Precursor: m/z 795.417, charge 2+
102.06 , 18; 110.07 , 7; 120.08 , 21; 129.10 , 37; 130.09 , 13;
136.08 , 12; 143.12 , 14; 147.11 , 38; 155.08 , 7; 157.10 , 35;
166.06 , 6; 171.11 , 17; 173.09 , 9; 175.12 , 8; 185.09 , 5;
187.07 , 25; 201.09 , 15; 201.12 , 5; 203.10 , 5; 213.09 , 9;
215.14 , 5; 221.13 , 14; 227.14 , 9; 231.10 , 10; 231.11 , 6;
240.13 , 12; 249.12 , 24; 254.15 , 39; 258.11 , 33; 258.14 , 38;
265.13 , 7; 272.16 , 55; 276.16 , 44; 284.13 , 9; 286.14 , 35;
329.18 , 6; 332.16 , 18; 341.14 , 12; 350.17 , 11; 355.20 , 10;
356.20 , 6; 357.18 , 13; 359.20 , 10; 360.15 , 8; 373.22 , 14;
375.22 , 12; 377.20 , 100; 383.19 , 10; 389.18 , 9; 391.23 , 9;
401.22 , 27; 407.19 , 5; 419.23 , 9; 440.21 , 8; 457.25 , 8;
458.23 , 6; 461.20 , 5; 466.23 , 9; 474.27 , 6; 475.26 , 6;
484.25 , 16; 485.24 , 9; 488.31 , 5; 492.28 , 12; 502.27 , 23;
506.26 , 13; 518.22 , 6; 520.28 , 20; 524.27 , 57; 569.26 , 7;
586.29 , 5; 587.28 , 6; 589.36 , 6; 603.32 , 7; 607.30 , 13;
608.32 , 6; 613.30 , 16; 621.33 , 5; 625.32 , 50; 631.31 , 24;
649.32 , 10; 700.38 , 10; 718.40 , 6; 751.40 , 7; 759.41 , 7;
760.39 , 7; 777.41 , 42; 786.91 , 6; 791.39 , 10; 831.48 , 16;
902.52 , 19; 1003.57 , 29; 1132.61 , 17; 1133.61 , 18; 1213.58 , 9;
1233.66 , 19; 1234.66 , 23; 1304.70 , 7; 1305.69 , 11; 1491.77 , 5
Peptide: VGEATETALT[+27.9949]TLVEK (favoured); or VGEATETALTT[+27.9949]LVEK (outside chance)
Positional isomers that this scan does not fully resolve.
Taxon: Mus musculus
Peak labels, assuming the first: 102.06 [imm E]; 129.10 [a2]; 130.09 [y1-NH3]; 147.11 [y1]; 157.10 [b2]; 258.11 [int. GEA]; 258.14 [a3]; 276.16 [y2]; 286.14 [b3]; 329.18 [a4]; 357.18 [b4]; 375.22 [y3]; 440.21 [b5-H2O]; 458.23 [b5]; 488.31 [y4]; 569.26 [b6-H2O]; 589.36 [y5]; 608.32 [y11-H2O++]; 700.38 [y6-H2O]; 718.40 [y6]; 786.91 [prec-NH3++]; 831.48 [y7]; 902.52 [y8]; 1003.57 [y9]; 1132.61 [y10]; 1133.61 [y10 M+1]; 1233.66 [y11]; 1234.66 [y11 M+1]; 1304.70 [y12]

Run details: The material is from Mus musculus. The sample: genotype: wild type; material: skeletal muscle; extract: integral membrane fraction (carbonate-extracted); time: adult. Enzyme used for proteolysis: trypsin.